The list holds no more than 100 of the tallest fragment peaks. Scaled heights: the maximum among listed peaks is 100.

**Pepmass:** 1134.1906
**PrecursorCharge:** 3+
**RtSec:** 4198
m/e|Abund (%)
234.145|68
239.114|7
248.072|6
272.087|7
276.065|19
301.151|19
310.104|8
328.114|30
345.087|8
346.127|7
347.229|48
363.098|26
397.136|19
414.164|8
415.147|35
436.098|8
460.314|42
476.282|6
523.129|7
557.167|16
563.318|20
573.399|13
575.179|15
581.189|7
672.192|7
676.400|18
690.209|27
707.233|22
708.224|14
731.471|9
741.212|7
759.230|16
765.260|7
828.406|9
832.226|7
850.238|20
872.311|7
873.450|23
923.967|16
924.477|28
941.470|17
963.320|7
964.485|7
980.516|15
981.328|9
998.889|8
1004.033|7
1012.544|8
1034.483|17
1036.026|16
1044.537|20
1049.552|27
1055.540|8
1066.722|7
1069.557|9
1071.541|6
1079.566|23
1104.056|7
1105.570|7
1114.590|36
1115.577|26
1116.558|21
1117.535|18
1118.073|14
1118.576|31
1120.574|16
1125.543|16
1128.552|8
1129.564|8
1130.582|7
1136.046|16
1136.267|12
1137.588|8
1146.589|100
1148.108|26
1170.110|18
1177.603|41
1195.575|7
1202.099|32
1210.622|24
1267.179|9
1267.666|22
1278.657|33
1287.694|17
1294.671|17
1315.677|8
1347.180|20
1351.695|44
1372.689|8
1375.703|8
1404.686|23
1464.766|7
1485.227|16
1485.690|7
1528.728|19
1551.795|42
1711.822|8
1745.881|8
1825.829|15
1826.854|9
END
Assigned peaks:
ion	m/z
y2 +SK	234.145
y3 +I	347.229
y4 +L	460.314
y5 +L	573.399
y7 +GT	731.471
y11	1079.566
y14 +GGT	1294.671
y15 +G	1351.695
y16 +L	1464.766
y17 +S	1551.795
y18 +H[Carbamidomethyl]	1745.881
y18²⁺	873.450
y19²⁺ +T	923.967
y20²⁺ +L	980.516
y21²⁺ +Q	1044.537
y22²⁺ +F	1118.073
y23²⁺ +G	1146.589
y24²⁺ +Q	1210.622
y25²⁺ +L	1267.179
y26²⁺ +C[Carbamidomethyl]	1347.180
y27²⁺ +D	1404.686
b3 +ESE	346.127
b6 +SC[Carbamidomethyl]D	708.224
b8 +C[Carbamidomethyl]L	981.328
y15-CH4SO	1287.694
y21-CH4SO²⁺	1012.544
y21-NH3²⁺	1036.026
y23-CH4SO²⁺	1114.590
y23-H2O²⁺	1137.588
y24-NH3²⁺	1202.099
y27-CH4SO²⁺	1372.689
b3-H2O	328.114
b4-H2O	415.147
b5-H2O	575.179
b6-H2O	690.209
b7-H2O	850.238
b8-H2O	963.320
int. SC[Carbamidomethyl]	248.072
int. C[Carbamidomethyl]D	276.065
int. SC[Carbamidomethyl]D-H2O	345.087
int. SC[Carbamidomethyl]D	363.098
int. C[Carbamidomethyl]DC[Carbamidomethyl]	436.098
int. SC[Carbamidomethyl]DC[Carbamidomethyl]	523.129
y22²⁺ 13C	1118.576
Best match: ESESC[Carbamidomethyl]DC[Carbamidomethyl]LQGFQLTH[Carbamidomethyl]SLGGGTGSGM[Oxidation]GTLLISK (confidence 0.90)
Modified residues: carbamidomethylation on C5, carbamidomethylation on C7, carbamidomethylation on H15 and oxidation on M25 | Elemental formula: C139H226N40O53S3 | Calculated mass: 3399.5381 Da | Share of listed intensity explained: 56% | Backbone bonds with an ion: 21 of 31 | Precursor neutral mass: 3399.550 Da | Residues the ladder does not order: E1-E3, S4-C5, G19-T21, G22-M25, G26-T27, S31-K32

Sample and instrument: Species listed for the study: Homo sapiens and Mus musculus. Conditions of this sample: strain: hiPSC-derived induced neurons; material: induced neurons; time: 3 weeks; extract: postsynaptic density fraction. Digestion: trypsin. The spectra come from Q Exactive, and fragmentation was by HCD.